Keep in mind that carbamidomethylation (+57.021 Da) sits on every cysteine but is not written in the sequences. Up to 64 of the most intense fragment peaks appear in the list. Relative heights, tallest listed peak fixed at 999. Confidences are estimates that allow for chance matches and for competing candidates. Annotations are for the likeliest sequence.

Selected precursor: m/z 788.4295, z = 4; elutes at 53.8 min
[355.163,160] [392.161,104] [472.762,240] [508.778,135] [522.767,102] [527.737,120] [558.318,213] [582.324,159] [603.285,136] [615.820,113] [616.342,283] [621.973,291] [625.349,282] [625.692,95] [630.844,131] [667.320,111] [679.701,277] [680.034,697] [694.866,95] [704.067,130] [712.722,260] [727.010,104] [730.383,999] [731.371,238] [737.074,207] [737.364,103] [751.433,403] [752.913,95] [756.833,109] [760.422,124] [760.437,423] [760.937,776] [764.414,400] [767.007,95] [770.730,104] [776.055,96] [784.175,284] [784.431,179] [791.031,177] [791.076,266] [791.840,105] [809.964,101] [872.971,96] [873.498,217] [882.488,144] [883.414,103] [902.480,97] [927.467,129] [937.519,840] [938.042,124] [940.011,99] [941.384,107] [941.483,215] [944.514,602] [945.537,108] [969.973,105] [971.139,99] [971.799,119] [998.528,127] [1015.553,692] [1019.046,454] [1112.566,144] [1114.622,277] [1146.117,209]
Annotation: 616.342 y7, 730.383 y8 +N, 944.514 y10 +TI, 472.762 y10(2+), 1015.553 y11 +A, 1114.622 y12 +V, 760.437 b15(2+), 582.324 b17(3+) +PQ, 937.519 b18(2+) +E, 625.349 b18(3+), 1019.046 b19(2+) +Y, 679.701 b19(3+), 712.722 b20(3+) +V, 998.528 y11-17, 694.866 y14-18(2+), 751.433 b15-18(2+), 1146.117 b22-17(2+), 784.175 p-17(4+), 355.163 PQE internal, 760.937 b15(2+) iso1, 784.431 p-17(4+) iso1
Plausible peptides:
- KLPGFPIVLHGSSSVPQEYVATINANGGGLK: very likely, 90%
Chemical formula: C143H228N38O42 | Calculated mass: 3149.6873 Da | Matched intensity: 55% | Bonds covered: 8 of 30 | Protein: Fructose-bisphosphate aldolase class 2 (NEF87_000622, A0ABY6HN82) | Protein positions: 228-258 | Precursor neutral mass: 3149.689 Da | Order taken from the database: K1-V15, P16-Q17, T22-I23, A25-K31

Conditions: The sample was sourced from Candidatus Lokiarchaeum ossiferum. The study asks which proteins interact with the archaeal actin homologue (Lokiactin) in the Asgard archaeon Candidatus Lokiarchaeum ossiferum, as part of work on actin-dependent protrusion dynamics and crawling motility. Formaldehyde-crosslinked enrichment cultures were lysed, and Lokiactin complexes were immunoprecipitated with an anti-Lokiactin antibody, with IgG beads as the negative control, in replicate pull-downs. Sample details: material: formaldehyde-crosslinked cell lysate; treatment: IgG beads (control); extract: immunoprecipitation, on-bead digest. Enzyme: trypsin. Note that the instrument was timsTOF HT.